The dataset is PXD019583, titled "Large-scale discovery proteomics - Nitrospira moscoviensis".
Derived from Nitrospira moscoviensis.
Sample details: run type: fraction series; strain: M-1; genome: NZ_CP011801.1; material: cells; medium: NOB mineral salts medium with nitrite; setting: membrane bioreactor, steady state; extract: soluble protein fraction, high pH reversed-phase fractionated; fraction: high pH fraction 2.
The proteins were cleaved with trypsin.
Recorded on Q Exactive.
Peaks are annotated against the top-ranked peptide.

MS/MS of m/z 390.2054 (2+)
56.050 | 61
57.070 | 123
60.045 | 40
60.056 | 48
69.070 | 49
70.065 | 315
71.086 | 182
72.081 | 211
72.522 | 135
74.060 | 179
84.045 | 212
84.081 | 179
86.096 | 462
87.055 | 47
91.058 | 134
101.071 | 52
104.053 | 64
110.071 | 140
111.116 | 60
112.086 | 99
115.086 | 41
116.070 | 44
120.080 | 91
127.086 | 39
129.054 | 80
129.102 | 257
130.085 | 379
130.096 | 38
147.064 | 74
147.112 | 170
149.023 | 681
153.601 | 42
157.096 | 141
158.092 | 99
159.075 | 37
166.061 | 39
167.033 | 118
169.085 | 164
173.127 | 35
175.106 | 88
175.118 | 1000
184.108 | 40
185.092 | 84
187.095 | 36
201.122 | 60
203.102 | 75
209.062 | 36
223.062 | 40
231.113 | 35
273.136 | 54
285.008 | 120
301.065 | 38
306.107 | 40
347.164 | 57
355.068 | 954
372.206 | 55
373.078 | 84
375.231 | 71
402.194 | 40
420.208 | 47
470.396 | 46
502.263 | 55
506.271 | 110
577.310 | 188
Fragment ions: y1 at 175.12, y3 at 375.23, y4 at 506.27, y5 at 577.31, b2 at 203.10, y1-NH3 at 158.09, b2-H2O at 185.09, a1 at 74.06, a2 at 175.11, imm V at 72.08, imm M at 104.05, imm R-NH3 at 112.09
Best match: TTAMTVR (prob. 90%)
Modified residues: none
Molecular formula: C31H58N10O11S
Monoisotopic mass: 778.4007 Da
Precursor mass error: -5.7 ppm
Source protein: Arginine biosynthesis bifunctional protein ArgJ (argJ, A0A0K2GBD1)
Organism: Nitrospira moscoviensis
Neutral mass: 778.396 Da